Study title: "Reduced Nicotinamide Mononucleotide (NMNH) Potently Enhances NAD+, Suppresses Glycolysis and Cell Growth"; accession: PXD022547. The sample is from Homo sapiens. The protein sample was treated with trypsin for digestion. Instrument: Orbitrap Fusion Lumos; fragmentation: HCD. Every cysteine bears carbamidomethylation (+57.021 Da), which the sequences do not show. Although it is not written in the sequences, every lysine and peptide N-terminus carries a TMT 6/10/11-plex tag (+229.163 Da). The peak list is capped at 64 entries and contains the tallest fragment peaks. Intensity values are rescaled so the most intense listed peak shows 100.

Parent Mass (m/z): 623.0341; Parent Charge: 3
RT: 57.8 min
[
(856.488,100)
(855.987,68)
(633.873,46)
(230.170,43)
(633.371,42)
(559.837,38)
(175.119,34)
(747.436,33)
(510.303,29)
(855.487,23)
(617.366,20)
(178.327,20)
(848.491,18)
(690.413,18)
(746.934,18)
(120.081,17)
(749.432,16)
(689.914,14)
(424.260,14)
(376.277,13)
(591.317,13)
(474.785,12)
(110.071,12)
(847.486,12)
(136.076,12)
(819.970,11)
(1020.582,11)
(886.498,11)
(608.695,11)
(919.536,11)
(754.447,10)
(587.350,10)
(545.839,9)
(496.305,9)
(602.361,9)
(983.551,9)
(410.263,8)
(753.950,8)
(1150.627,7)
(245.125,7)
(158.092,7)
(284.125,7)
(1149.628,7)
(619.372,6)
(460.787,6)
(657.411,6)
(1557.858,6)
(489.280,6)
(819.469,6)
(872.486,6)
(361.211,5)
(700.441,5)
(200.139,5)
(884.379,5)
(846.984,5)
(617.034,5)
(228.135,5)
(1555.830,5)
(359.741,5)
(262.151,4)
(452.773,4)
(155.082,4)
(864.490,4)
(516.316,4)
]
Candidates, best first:
1. MKETAVFINISR (confident)
Modified residues: only the fixed ones
Molecular formula: C78[13C]8H145N19[15N]2O22S
Monoisotopic mass: 1866.0803 Da
Share of listed intensity explained: 48%
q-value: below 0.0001
Source protein: Glyoxylate reductase/hydroxypyruvate reductase (GRHPR, Q9UBQ7)
Organism: Homo sapiens
Measured neutral mass: 1866.080 Da
What each peak is: 120.081 is Imm-F, 158.092 is y_1-NH3, 175.119 is y_1, 230.170 is whole tag, 245.125 is y_2-NH3, 262.151 is y_2, 359.741 is b_2++, 361.211 is b_1, 424.260 is b_3++, 474.785 is b_4++, 489.280 is y_4, 510.303 is b_5++, 559.837 is b_6++, 602.361 is y_5, 617.034 is precursor-H2O+++, 617.366 is precursor-NH3+++, 633.371 is b_7++, 633.873 is b_7++ iso1, 689.914 is b_8++, 690.413 is b_8++ iso1, 746.934 is b_9++, 749.432 is y_6, 753.950 is y_11++, 754.447 is y_11++ iso1, 919.536 is y_8, 1020.582 is y_9, 1149.628 is y_10, 1150.627 is y_10 iso1